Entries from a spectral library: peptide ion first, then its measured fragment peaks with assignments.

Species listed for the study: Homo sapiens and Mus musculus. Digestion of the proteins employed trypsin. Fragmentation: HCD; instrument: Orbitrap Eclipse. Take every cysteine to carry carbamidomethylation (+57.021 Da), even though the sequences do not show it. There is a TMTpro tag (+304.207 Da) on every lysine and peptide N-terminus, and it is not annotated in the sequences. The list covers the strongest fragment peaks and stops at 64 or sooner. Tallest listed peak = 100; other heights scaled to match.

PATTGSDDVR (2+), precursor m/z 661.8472
142.098 3
158.092 5 y1-NH3+
175.119 20 y1+
179.170 1
181.475 3
187.108 1
230.170 2
232.177 1
233.180 4
239.150 2
257.161 6 y2-NH3+
274.188 100 y2+
284.172 2
305.215 6 intact tag
318.094 1 internal-SDD
320.193 1
372.188 1 y3-NH3+
375.115 1 internal-GSDD
389.215 14 y3+
445.310 3 a2+
458.152 1
473.305 7 b2+
476.163 1
504.242 1 y4+
546.358 1 a3+
556.342 2 b3-H2O+
574.352 6 b3+
648.295 3 y6+
675.400 3 b4+
732.422 2 b5+
749.343 3 y7+
819.454 1 b6+
850.390 3 y8+
888.371 1
889.371 2
921.427 2 y9+
934.480 4 b7+
1018.480 6
1031.495 1 b8-H2O+
1049.507 15 b8+
1072.492 2
1075.504 1
1090.514 3
1093.524 2
1101.515 1
1117.525 2
1143.540 3
1144.529 9
1147.538 3
1149.550 1
1150.546 1
1161.551 30
1167.569 7
1190.550 1
Certainty: firm

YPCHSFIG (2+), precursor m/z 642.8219
120.081 4 immonium F
175.119 2
179.093 7
180.077 2
181.473 3
181.480 4
189.123 4 y2+
207.088 6 internal-HS-H2O
207.113 6 internal-SF-CO
225.098 9 internal-HS
230.096 3 internal-PC-CO
230.170 2
233.165 4
235.108 3 internal-SF
258.091 4 internal-PC
283.169 4
291.682 8
298.097 2 internal-CH
305.215 7 intact tag
324.146 2
326.161 2
367.155 4
372.167 3 internal-HSF
372.212 3
386.209 11
395.150 4 internal-PCH
413.124 3
417.717 29
420.720 3
431.714 21 b4++
440.283 15 a1+
451.320 2
452.227 11
460.225 4
461.233 15
464.171 3
466.225 60 b5-H2O++
467.276 2
468.278 91 b1+
475.230 35 b5++
482.182 5 internal-PCHS
485.251 2 internal-HSFI
525.761 12
534.766 4
539.759 4 b6-H2O++
542.273 2 y5-H2O+
560.283 2 y5+
565.331 5 b2+
582.357 4
583.245 3
601.255 2
610.857 3
611.240 2
629.250 3 internal-PCHSF
634.352 21
692.353 3
697.366 25 a3+
725.361 100 b3+
742.333 2 internal-PCHSFI
817.365 2 y7+
834.425 2 a4+
862.419 2 b4+
1058.566 2
1059.569 6
Certainty: good

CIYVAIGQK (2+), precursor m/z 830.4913
120.081 17
136.075 20 immonium Y
149.582 8
149.587 8
149.592 16
149.597 13
149.601 21
149.606 43
149.612 36
149.617 15
149.621 17
149.627 12
149.631 7
149.636 7
149.645 7
166.086 7
175.119 21
179.170 7
181.476 70
185.092 7
216.098 11
219.149 6
230.170 26
232.177 11
233.180 24
254.113 9
276.134 8
277.118 9
305.214 49 intact tag
374.236 12
388.288 17
390.304 16
418.299 34
437.250 30 a1+
451.320 51 y1+
465.245 96 b1+
477.263 10
487.321 8
531.383 15
532.386 17
550.335 31 a2+
578.329 67 b2+
579.380 6 y2+
636.400 52 y3+
659.441 12
686.420 7
713.397 34 a3+
741.393 100 b3+
749.395 6
749.484 24 y4+
812.465 19 a4+
820.522 27 y5+
840.460 63 b4+
911.497 70 b5+
919.589 10 y6+
934.498 13
936.500 20
1024.580 19 b6+
1081.603 7 b7+
1082.649 8 y7+
1498.720 8
1498.842 13
1499.716 9
1504.740 7
Certainty: firm

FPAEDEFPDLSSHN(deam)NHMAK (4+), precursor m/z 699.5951
120.081 50 immonium F
136.076 4
169.097 5 internal-PA
175.119 5
181.474 16
181.481 7
185.056 4
185.092 6 internal-PD-CO
201.123 4 internal-LS
213.087 23 internal-PD
217.082 5 internal-ED-CO
227.066 8 internal-ED-H2O
230.170 5
233.180 6
245.077 14 internal-ED
252.109 4 internal-NH
253.093 3 internal-HN(deam)
275.171 7
298.140 5 internal-PAE
305.215 16 intact tag
326.171 5 internal-PDL
367.136 4 internal-HN(deam)N
376.252 7
398.167 3
413.167 12 internal-PAED
424.288 18 a1+
451.280 4
451.320 26 y1+
452.283 100 b1+
489.336 5
510.267 4 y6++
522.357 30 y2+
532.341 5
542.209 4 internal-PAEDE
578.797 6 y7++
592.378 6 a3+
609.299 4
620.373 31 b3+
622.312 5 y8++
637.294 5 internal-PDLSSH
646.384 7
653.398 19 y3+
665.829 5 y9++
684.352 7
689.357 4
722.370 7 y10++
749.415 15 b4+
752.321 5
779.883 4 y11++
790.456 11 y4+
797.436 6
802.442 4
803.445 5
819.409 4 y12-H2O++
828.409 10 y12++
864.441 38 b5+
866.363 4
904.499 13 y5+
965.490 8 a6+
993.484 34 b6+
1009.526 5
1019.526 9 y6+
1140.550 4 b7+
1495.674 5
Certainty: good